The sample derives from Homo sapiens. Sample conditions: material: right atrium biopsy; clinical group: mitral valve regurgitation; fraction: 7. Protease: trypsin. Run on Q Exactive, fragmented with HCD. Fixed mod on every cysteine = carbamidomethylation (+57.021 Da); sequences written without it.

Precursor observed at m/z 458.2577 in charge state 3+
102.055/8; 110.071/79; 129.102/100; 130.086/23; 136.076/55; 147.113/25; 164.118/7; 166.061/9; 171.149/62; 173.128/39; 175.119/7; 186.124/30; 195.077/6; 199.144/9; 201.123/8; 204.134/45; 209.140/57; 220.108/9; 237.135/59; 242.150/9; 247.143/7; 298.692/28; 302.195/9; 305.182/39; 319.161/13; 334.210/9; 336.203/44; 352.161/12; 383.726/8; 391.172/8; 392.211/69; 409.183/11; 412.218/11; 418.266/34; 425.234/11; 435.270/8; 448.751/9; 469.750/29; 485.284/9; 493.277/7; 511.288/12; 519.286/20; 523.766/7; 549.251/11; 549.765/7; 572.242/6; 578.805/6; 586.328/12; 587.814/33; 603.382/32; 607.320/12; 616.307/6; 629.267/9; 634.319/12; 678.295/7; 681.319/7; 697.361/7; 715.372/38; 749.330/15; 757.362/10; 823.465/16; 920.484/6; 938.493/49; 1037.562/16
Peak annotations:
y1 +K 147.11
y2 +G 204.13
y3 +T 305.18
y4 +I 418.27
y6 +GK 603.38
y6 2+ 302.20
y7 2+ +Y 383.73
y8 +G 823.47
y9 +N(+0.98) 938.49
y9 2+ 469.75
y10 +V 1037.56
y10 2+ 519.29
y11 2+ +H 587.81
y11 3+ 392.21
y12 3+ +V 425.23
b2 +VV 199.14
b3 +H 336.20
b4 +V 435.27
b6 +N(+0.98)G 607.32
y1-H2O 129.10
y1-NH3 130.09
y2-H2O 186.12
y4-NH3 2+ 201.12
y9-H2O 920.48
y11-H2O 2+ 578.81
a2 171.15
VH-CO internal 209.14
VH internal 237.14
HVN(+0.98) internal 352.16
HVN(+0.98)G internal 409.18
immonium H 110.07
immonium Y 136.08
Suggested sequence: VVHVN(+0.98)GYGKITGK
Est. probability: 0.99
Monoisotopic mass: 1371.7510 Da | Mass error: +0.2 ppm | Matched intensity: 74% | Bonds covered: 11 of 12 | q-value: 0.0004 | Organism: Homo sapiens | Order taken from the database: G8-K9